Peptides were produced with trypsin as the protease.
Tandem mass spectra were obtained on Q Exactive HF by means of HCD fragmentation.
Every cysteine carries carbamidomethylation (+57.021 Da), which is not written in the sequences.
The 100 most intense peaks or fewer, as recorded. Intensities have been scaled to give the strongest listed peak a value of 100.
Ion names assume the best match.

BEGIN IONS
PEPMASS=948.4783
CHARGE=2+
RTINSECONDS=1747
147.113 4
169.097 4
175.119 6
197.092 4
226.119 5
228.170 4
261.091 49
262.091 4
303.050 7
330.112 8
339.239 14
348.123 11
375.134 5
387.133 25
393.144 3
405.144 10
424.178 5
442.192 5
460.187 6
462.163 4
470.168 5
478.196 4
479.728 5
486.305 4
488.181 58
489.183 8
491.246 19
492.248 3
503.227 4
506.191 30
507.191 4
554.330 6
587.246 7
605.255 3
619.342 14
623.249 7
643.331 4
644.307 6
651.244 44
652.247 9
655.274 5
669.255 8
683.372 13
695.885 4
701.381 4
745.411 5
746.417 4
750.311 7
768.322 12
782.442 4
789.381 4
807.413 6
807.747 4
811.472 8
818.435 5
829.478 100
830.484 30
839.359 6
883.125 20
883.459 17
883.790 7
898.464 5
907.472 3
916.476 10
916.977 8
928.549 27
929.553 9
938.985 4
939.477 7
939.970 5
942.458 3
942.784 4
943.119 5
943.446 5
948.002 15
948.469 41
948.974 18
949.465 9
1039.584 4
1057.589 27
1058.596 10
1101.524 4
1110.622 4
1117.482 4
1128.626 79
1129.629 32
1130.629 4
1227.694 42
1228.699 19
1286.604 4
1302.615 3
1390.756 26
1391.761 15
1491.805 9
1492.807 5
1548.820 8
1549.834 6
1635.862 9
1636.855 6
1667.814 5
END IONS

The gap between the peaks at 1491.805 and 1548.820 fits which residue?
The gap equals 57.015 and corresponds to glycine (G), which has a residue mass of 57.021.

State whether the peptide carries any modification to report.
Yes, report acetylation on the N-terminus and oxidation on M2.

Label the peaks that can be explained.
ion	m/z
y1 +K	147.113
y5	491.246
y6 +K	619.342
y8 +PL	829.478
y9 +V	928.549
y10 +E	1057.589
y11 +A	1128.626
y12 +V	1227.694
y13 +Y	1390.756
y13 2+	695.885
y14 +T	1491.805
y15 +G	1548.820
y16 +S	1635.862
y16 2+	818.435
b2 +[Acetyl]-AM[Oxidation]	261.091
b3 +S	348.123
b4 +G	405.144
b5 +T	506.191
b6 +Y	669.255
b7 +V	768.322
b8 +A	839.359
y8-H2O	811.472
y10-H2O	1039.584
y11-H2O	1110.622
b2-CH4SO	197.092
b3-H2O	330.112
b4-H2O	387.133
b5-CH4SO	442.192
b5-H2O	488.181
b6-CH4SO	605.255
b6-H2O	651.244
b7-H2O	750.311
a5	478.196
prec-CH4SO 2+	916.476
prec-H2O 2+	939.477
prec 2+	948.469
int(PLK)	339.239
int(M[Oxidation]SGT)	393.144
int(PLKGSA)	554.330
b2 13C	262.091
b5-H2O 13C	489.183
y5 13C	492.248
b5 13C	507.191
b6-H2O 13C	652.247
y8 13C	830.484
prec-CH4SO 2+ 13C	916.977
y9 13C	929.553
prec-H2O 2+ 13C	939.970
prec 2+ 13C	948.974
y10 13C	1058.596
y11 13C	1129.629
y11 13C2	1130.629
y12 13C	1228.699
y13 13C	1391.761
y14 13C	1492.807
y15 13C	1549.834
y16 13C	1636.855

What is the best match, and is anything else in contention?
[Acetyl]-AM[Oxidation]SGTYVAEVPLKGSAEK
Confidence in the match: confident